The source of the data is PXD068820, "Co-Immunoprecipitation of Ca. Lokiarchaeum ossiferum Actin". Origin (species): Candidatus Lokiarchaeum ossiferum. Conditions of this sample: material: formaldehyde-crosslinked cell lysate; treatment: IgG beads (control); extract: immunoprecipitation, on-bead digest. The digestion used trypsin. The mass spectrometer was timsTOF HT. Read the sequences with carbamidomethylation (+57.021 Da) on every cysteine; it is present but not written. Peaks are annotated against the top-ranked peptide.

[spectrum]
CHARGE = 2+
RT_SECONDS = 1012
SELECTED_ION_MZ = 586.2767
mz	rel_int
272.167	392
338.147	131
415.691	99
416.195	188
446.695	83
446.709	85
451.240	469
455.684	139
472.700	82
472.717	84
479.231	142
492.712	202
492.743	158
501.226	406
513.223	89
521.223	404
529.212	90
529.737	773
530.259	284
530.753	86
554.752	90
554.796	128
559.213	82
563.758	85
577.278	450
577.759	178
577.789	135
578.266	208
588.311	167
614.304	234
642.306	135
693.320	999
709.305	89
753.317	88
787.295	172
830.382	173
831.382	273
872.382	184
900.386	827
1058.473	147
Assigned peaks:
y2 272.17
y4 530.26
y5 693.32
y6 830.38
y6++ 415.69
y7++ 472.72
y8++ 501.23
y9 1058.47
y9++ 529.74
b5 479.23
b6 642.31
b8 900.39
y4-NH3 513.22
y8-NH3++ 492.71
y9-NH3++ 521.22
a5 451.24
a6 614.30
prec-H2O++ 577.28
prec-NH3++ 577.76
HYEE internal 559.21
Possible identities:
#1 LGGNHYEEPR 99%
Modified residues: none; Calculated mass: 1170.5418 Da; Precursor mass error: -2.5 ppm; Matched intensity: 71%; Bonds covered: 7 of 9; Organism: Candidatus Lokiarchaeum